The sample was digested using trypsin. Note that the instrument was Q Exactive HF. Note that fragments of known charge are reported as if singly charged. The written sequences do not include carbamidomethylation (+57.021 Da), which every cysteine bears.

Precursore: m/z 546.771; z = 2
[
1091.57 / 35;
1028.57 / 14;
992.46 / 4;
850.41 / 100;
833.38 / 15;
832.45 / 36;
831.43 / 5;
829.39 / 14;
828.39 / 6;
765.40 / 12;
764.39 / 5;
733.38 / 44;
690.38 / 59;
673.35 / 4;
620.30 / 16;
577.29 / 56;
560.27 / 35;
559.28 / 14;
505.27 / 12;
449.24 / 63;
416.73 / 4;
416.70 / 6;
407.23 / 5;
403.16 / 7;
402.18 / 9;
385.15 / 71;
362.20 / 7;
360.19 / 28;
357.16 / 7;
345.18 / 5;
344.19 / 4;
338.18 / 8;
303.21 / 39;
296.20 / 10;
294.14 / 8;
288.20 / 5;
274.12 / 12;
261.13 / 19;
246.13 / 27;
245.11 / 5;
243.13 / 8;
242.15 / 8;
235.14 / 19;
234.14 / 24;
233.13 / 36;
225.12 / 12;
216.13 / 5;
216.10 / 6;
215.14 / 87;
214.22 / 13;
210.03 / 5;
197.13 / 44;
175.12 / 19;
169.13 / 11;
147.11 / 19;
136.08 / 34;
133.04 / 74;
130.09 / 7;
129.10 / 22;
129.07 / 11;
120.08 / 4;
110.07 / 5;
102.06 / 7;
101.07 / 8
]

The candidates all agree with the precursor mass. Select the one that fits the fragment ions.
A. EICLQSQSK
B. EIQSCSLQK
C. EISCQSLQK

It is A, EICLQSQSK. Number of matched b and y ions: 10 for A, 3 for B and 3 for C.

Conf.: confident, 99%
Fragment ions: 101.07 Q immonium | 102.06 a1 | 129.10 y1-H2O | 130.09 y1-NH3 | 133.04 C(cam) immonium | 147.11 y1 | 215.14 a2 | 216.10 int. QS | 216.13 y2-H2O | 225.12 y4++ | 234.14 y2 | 242.15 int. LQ | 243.13 b2 | 246.13 int. IC-CO | 274.12 int. IC | 344.19 y3-H2O | 345.18 y3-NH3 | 362.20 y3 | 385.15 b3-H2O | 402.18 int. CLQ | 403.16 b3 | 416.70 y7-H2O++ | 449.24 y4 | 559.28 y5-H2O | 560.27 y5-NH3 | 577.29 y5 | 673.35 y6-NH3 | 690.38 y6 | 833.38 y7-NH3 | 850.41 y7